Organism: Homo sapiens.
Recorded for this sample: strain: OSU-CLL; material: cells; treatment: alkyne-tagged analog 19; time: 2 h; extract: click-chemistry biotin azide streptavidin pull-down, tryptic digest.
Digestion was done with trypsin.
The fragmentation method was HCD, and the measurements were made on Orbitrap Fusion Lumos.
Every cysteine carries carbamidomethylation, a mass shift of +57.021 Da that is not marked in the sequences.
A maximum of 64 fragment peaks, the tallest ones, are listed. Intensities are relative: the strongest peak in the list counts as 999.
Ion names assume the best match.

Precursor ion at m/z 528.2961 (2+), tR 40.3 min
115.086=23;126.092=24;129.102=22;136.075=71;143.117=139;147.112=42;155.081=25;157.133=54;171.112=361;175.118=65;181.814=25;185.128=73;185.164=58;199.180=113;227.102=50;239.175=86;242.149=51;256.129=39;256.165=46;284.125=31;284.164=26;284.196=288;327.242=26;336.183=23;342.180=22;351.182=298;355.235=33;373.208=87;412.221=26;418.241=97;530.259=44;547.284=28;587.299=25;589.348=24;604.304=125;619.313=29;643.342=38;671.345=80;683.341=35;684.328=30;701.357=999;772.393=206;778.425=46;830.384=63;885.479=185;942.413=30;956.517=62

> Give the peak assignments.
175.118  y1 +R
418.241  y4 +GVS
547.284  y5 +E
604.304  y6 +G
701.357  y7 +P
351.182  y7++
772.393  y8 +A
885.479  y9 +L
956.517  y10 +A
171.112  b2 +VA
284.196  b3 +L
355.235  b4 +A
530.259  y5-NH3
683.341  y7-H2O
684.328  y7-NH3
342.180  y7-H2O++
143.117  a2
155.081  internal PG
157.133  internal AL-CO
185.128  internal AL
256.165  internal ALA
284.125  internal PGE

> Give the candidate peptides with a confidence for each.
VALAPGEGVSR (confidence 99%)

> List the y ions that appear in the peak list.
y1, y4, y5, y6, y7, y8, y9 and y10.

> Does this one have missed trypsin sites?
None present.